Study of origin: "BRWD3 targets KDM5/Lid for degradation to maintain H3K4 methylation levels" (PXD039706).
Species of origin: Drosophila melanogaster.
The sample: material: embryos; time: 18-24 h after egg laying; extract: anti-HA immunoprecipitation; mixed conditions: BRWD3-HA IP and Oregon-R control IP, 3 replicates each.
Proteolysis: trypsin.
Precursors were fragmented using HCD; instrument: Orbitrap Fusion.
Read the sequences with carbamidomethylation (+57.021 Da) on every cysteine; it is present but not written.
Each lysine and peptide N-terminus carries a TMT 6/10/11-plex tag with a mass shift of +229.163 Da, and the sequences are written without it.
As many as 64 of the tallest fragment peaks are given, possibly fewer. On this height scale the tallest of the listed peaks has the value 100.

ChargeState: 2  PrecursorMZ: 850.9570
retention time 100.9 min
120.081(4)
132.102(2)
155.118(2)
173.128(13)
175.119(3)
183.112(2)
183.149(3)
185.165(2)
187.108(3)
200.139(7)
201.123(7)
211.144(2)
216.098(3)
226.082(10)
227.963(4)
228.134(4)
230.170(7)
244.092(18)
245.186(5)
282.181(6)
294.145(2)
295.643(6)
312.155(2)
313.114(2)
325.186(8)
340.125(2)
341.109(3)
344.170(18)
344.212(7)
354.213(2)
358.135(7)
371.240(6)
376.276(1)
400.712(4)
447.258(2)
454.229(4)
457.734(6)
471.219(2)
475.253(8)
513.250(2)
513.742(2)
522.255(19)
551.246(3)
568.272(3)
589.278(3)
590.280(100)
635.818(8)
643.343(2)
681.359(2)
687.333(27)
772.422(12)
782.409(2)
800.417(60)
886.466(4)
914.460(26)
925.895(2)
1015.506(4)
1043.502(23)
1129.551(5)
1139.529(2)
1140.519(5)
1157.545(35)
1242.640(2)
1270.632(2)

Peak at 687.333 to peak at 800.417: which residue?
Here the gap is 113.084, a match for leucine or isoleucine (L/I) with its residue mass of 113.084.

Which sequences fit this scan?
NMDPLNENIVSLL [very high]

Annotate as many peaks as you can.
b3 at 590.280, b5 at 800.417, b8 at 1157.545, b4 at 687.333, b6 at 914.460, b7 at 1043.502, int(NE) at 244.092, int(SL-CO) at 173.128, a5 at 772.422, int(NE-H2O) at 226.082, int(PLN) at 325.186, b2 at 475.253, int(NEN) at 358.135, intact tag at 230.170, int(SL) at 201.123, b1 at 344.212, int(LN-CO) at 200.139, y2 at 245.186, a8 at 1129.551, b8-NH3 at 1140.519, int(PLNE) at 454.229, a6 at 886.466, a7 at 1015.506, int(LN) at 228.134, int(PL-CO) at 183.149, int(NE-CO) at 216.098, int(PLNEN) at 568.272, int(VS) at 187.108, b9 at 1270.632, a2 at 447.258, a9 at 1242.640, int(SL-H2O) at 183.112, int(PLNENI) at 681.359, b5-H2O at 782.409, int(PL) at 211.144, int(NEN-H2O) at 340.125, y1 at 132.102, int(LNEN) at 471.219, b8-H2O at 1139.529